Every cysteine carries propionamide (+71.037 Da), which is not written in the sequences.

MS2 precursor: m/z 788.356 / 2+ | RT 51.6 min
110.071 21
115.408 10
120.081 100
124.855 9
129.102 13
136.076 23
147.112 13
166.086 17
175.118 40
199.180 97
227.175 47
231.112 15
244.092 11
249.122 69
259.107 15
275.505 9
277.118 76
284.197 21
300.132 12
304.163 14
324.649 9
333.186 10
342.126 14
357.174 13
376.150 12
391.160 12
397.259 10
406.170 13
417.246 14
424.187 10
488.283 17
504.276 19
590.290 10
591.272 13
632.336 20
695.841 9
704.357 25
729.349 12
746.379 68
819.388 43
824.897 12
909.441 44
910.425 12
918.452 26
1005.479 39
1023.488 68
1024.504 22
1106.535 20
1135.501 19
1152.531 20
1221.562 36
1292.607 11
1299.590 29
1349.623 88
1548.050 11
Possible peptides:
1. EFFENYNQSLER (prob. 99%)
Chemical formula: C70H98N18O24
Intensity explained: 51%
Bonds covered: 10 of 11
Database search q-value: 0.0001
Source protein: Superkiller complex protein 3 (SKIC3, A0A3Q1M8Y4)
Location: 1523-1534
Matched peaks:
- immonium F, 120.081
- immonium Y, 136.076
- y1, 175.118
- int EN, 244.092
- a2, 249.122
- b2-H2O, 259.107
- b2, 277.118
- y2, 304.163
- int FEN, 391.160
- b3-H2O, 406.170
- y3, 417.246
- b3, 424.187
- y4, 504.276
- y5, 632.336
- y6-NH3, 729.349
- y6, 746.379
- y7, 909.441
- y8-H2O, 1005.479
- y8, 1023.488
- y9-NH3, 1135.501
- y9, 1152.531
- y10, 1299.590
Apparently also in the isolation window: ILGADTSVDLEETGR, charge 2, m/z 788.39; its peaks: b2 227.175, b3 284.197, y3 333.186, y5 591.272, y6 704.357, y7 819.388, y8 918.452, y10 1106.535, y11 1221.562, y13 1349.623

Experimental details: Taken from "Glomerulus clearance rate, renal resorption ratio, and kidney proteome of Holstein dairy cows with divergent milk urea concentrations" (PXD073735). The specimen is from Bos taurus. Conditions of this sample: strain: German Holstein; material: kidney cortex and medulla; medium: total mixed ration, 15% crude protein. Peptides were produced with trypsin as the protease. The mass spectrometer used for acquisition was Q Exactive HF.